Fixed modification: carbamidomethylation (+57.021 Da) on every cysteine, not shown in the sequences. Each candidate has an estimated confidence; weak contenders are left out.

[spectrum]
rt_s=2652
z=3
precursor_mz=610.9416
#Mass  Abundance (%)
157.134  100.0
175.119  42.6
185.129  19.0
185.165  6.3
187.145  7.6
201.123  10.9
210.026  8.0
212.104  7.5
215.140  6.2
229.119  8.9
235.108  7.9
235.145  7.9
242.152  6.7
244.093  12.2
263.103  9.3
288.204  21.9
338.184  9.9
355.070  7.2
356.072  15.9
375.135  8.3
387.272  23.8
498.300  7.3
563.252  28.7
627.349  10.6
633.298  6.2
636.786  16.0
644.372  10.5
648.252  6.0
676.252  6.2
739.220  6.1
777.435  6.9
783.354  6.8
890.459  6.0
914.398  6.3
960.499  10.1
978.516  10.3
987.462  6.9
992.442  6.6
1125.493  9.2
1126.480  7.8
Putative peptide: AIQDMFPNMDQEVIR with an aluminium ion in place of three protons (+23.958 Da) (unlocalised)
Estimated confidence: 90%
Protein: Toll-interacting protein (TOLLIP, Q9H0E2)
Species: Homo sapiens
Precursor neutral mass: 1829.803 Da
Interpreted peaks: 157.134 a2, 175.119 y1, 185.129 b2, 201.123 internal EV-CO, 212.104 internal PN, 229.119 internal EV, 242.152 internal IQ, 244.093 internal QD, 288.204 y2, 375.135 internal QDM, 387.272 y3, 498.300 y4-H2O, 563.252 y9++, 627.349 y5-NH3, 636.786 y10++, 644.372 y5, 783.354 y6, 914.398 y7, 1125.493 y9

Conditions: Sample: Homo sapiens. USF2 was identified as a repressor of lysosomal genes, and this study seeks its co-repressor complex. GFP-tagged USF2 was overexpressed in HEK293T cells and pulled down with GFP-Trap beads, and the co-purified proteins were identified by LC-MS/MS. Conditions of this sample: strain: HEK293T; material: cells; genotype: overexpression of GFP-USF2; treatment: GFP-Trap pull-down (bait GFP-USF2); extract: GFP-Trap eluate. The protease used was trypsin. The fragmentation method was HCD, and the measurements were made on Orbitrap Exploris 240.